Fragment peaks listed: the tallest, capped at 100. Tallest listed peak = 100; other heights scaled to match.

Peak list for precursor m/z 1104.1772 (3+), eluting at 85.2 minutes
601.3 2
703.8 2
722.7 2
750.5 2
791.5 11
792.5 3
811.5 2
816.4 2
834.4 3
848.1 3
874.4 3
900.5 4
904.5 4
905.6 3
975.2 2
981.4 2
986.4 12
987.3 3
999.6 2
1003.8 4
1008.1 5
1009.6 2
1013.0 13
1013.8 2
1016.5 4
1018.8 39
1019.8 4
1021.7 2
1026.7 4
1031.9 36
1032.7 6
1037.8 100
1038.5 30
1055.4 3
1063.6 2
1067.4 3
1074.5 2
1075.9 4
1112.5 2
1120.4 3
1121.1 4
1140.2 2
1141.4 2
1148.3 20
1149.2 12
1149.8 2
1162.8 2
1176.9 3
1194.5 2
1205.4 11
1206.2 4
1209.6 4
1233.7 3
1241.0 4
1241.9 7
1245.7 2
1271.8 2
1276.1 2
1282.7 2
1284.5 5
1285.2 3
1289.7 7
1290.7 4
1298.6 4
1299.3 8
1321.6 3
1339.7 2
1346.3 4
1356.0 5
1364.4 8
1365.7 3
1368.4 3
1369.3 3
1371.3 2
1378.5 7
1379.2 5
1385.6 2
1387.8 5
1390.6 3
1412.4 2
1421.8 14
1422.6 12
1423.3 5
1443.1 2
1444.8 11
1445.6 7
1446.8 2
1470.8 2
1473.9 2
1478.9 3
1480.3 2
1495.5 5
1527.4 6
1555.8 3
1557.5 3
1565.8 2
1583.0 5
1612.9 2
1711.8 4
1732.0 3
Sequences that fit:
#1 SLGPNS(fo)C(cam)SANGPGLYLIHGPNLYC(cam)YSDVEK [0.40]
#2 SLGPNSC(cam)S(fo)ANGPGLYLIHGPNLYC(cam)YSDVEK [0.25]
#3 (fo)-SLGPNSC(cam)SANGPGLYLIHGPNLYC(cam)YSDVEK [0.20]
From protein: Hemopexin (HPX, P02790); Protein's organism: Homo sapiens
Interpreted peaks for the first candidate: y28³⁺ 1037.8, y27³⁺ 1018.8, y28-H2O³⁺ or y28-NH3³⁺ 1031.9, y20²⁺ 1148.3, y25²⁺ 1421.8, y26³⁺ or y16²⁺ 986.4, y21²⁺ 1205.4, y13²⁺ 791.5, y12 1444.8, y12 M+1 1445.6, y27²⁺ 1527.4, y7 900.5, b10 1016.5, y28²⁺ 1555.8, b11-H2O 1055.4

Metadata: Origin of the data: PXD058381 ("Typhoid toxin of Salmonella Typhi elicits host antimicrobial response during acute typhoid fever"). The analysed material came from Homo sapiens. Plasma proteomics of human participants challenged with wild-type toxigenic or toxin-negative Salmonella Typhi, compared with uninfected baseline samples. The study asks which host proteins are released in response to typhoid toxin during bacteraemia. Digested with trypsin. Acquired on LTQ Orbitrap Elite with CID. Fragments were measured at unit resolution, so match them within 0.5 m/z.